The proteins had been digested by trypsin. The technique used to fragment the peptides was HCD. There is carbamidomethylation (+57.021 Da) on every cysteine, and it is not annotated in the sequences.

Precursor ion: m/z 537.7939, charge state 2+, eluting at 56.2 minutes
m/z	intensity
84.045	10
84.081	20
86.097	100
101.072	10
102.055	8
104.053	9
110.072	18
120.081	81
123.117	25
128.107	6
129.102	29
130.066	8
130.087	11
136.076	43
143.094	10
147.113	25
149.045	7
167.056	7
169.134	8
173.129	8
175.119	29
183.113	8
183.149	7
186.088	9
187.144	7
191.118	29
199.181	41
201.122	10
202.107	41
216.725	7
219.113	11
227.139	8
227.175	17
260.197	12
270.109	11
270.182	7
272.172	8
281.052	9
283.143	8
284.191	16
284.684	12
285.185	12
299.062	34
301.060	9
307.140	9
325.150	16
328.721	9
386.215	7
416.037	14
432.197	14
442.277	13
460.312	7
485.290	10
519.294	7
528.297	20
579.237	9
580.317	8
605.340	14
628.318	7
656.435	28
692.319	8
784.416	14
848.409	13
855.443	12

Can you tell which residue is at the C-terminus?
R = arginine.

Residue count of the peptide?
9 residues in total.

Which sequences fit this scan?
LLGVLM(+15.99)PCR
Confidence: firm, 99%

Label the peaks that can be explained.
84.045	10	unknown
84.081	20	unknown
86.097	100	imm L/I
101.072	10	unknown
102.055	8	unknown
104.053	9	imm M
110.072	18	unknown
120.081	81	unknown
123.117	25	unknown
128.107	6	unknown
129.102	29	unknown
130.066	8	unknown
130.087	11	unknown
136.076	43	unknown
143.094	10	unknown
147.113	25	unknown
149.045	7	unknown
167.056	7	unknown
169.134	8	unknown
173.129	8	unknown
175.119	29	y1
183.113	8	unknown
183.149	7	unknown
186.088	9	unknown
187.144	7	unknown
191.118	29	unknown
199.181	41	a2
201.122	10	unknown
202.107	41	unknown
216.725	7	unknown
219.113	11	unknown
227.139	8	unknown
227.175	17	b2
260.197	12	unknown
270.109	11	unknown
270.182	7	internal-LGV
272.172	8	unknown
281.052	9	unknown
283.143	8	unknown
284.191	16	unknown
284.684	12	unknown
285.185	12	unknown
299.062	34	unknown
301.060	9	unknown
307.140	9	unknown
325.150	16	unknown
328.721	9	unknown
386.215	7	unknown
416.037	14	unknown
432.197	14	y3
442.277	13	unknown
460.312	7	unknown
485.290	10	unknown
519.294	7	unknown
528.297	20	unknown
579.237	9	y4
580.317	8	unknown
605.340	14	unknown
628.318	7	y5-CH4SO
656.435	28	unknown
692.319	8	y5
784.416	14	y7-CH4SO
848.409	13	y7
855.443	12	unknown